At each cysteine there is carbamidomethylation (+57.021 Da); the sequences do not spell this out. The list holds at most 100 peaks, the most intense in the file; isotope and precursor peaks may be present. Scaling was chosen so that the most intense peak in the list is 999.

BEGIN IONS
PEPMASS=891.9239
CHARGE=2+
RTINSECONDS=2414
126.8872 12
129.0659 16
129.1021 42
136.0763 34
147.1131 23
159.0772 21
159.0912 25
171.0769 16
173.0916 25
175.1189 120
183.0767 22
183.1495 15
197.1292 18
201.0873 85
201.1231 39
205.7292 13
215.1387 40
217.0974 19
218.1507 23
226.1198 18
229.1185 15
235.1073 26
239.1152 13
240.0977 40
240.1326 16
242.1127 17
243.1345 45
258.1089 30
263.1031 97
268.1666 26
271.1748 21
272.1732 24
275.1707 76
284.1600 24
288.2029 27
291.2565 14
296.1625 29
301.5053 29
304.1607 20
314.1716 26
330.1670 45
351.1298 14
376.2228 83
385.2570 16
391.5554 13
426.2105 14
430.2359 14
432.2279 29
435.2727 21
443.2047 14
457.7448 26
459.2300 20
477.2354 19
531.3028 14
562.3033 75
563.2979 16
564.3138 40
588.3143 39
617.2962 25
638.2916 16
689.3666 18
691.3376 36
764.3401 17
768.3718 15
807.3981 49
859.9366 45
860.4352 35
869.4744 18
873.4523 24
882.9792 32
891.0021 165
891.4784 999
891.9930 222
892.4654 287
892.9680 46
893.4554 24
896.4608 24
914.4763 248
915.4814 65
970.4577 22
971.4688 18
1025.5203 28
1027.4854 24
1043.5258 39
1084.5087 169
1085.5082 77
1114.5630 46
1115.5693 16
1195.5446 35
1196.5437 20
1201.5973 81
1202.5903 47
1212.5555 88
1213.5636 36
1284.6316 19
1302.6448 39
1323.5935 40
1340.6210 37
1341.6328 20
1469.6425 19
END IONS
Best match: EALEQQGGYNEEFIR
Conf.: 0.99
Mods: none
Formula: C77H115N21O28
Error: +6.3 ppm
Share of listed intensity explained: 21%
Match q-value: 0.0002
Protein match: Glycosyltransferase family 2 protein (OGH68_13860, A0ABY6I9D7)
Measured neutral mass: 1781.833 Da
Fragment ions: imm(Y) 136.0763 | a2 173.0916 | y1 175.1189 | b2-H2O 183.0767 | b2 201.0873 | y2-NH3 271.1748 | y2 288.2029 | b3-H2O 296.1625 | b3 314.1716 | y3 435.2727 | y4 564.3138 | y6 807.3981 | y7 970.4577 | y7 iso1 971.4688 | y8 1027.4854 | y9 1084.5087 | y9 iso1 1085.5082 | y10-NH3 1195.5446 | y10-NH3 iso1 1196.5437 | y10 1212.5555 | y10 iso1 1213.5636 | y11-NH3 1323.5935 | y11 1340.6210 | y11 iso1 1341.6328

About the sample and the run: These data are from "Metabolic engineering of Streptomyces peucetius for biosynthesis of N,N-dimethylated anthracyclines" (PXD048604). Sample: Streptomyces peucetius subsp. caesius. The digesting enzyme was trypsin. MS2 spectra: HCD, acquired on Q Exactive HF.